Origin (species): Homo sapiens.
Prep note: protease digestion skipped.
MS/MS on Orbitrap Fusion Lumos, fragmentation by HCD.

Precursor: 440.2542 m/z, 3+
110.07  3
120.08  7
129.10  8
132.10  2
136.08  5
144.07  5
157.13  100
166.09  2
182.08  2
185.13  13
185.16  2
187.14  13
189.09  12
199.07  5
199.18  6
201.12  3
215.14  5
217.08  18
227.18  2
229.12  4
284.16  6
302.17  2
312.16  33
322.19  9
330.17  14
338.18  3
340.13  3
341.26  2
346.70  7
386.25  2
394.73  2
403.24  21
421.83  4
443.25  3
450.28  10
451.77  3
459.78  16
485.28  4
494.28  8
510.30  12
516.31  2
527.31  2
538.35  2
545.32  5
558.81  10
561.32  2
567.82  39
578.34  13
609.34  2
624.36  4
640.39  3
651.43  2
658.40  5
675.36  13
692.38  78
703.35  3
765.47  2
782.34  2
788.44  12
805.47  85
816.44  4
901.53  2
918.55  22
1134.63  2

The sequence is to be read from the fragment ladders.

The 3+ precursor ion, m/z 440.2542, has neutral mass 1317.741 Da.

y-ion series, C-terminus onward, starting at 19.018 (water plus a proton):
y1 166.09: +147.07 = F
y2 322.19: +156.10 = R
y3 450.28: +128.09 = K
y4 578.34: +128.06 = Q
y5 692.38: +114.04 = N
y6 805.47: +113.09 = L/I
y7 918.55: +113.08 = L/I
y9 1134.63: +216.08 = a gap (could be C + L/I, or D + T, or E + S, in either order)
MH+ minus the last y ion: 184.12 = a gap (could be A + L/I, in either order)

Sequence with mass gaps: {184.12}{216.08}LLNQKRF. Any L could be I.

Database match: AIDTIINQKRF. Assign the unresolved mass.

- AI: calculated 184.121, observed 184.12
- DT: calculated 216.075, observed 216.08
Its calculated mass is 1317.740 Da, and the precursor gives 1317.741.

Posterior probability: 99%
Assigned peaks: 157.13 -> a2; 805.47 -> y6; 692.38 -> y5; 567.82 -> y9²⁺; 312.16 -> internal IDT-H2O; 918.55 -> y7; 403.24 -> y6²⁺; 217.08 -> internal DT; 459.78 -> y7²⁺; 330.17 -> internal IDT; 675.36 -> y5-NH3; 578.34 -> y4; 185.13 -> b2; 187.14 -> internal TI-CO; 189.09 -> internal DT-CO; 510.30 -> y8²⁺; 788.44 -> y6-NH3; 558.81 -> y9-H2O²⁺; 450.28 -> y3; 322.19 -> y2; 120.08 -> immonium F; 346.70 -> y5²⁺; 199.18 -> internal II-CO; 215.14 -> internal TI; 199.07 -> internal DT-H2O; 229.12 -> internal ID; 624.36 -> y10²⁺; 201.12 -> internal ID-CO; 443.25 -> internal IDTI; 338.18 -> y5-NH3²⁺; 901.53 -> y7-NH3; 166.09 -> y1; 394.73 -> y6-NH3²⁺; 1134.63 -> y9; 227.18 -> internal II; 561.32 -> y4-NH3; 527.31 -> internal NQKR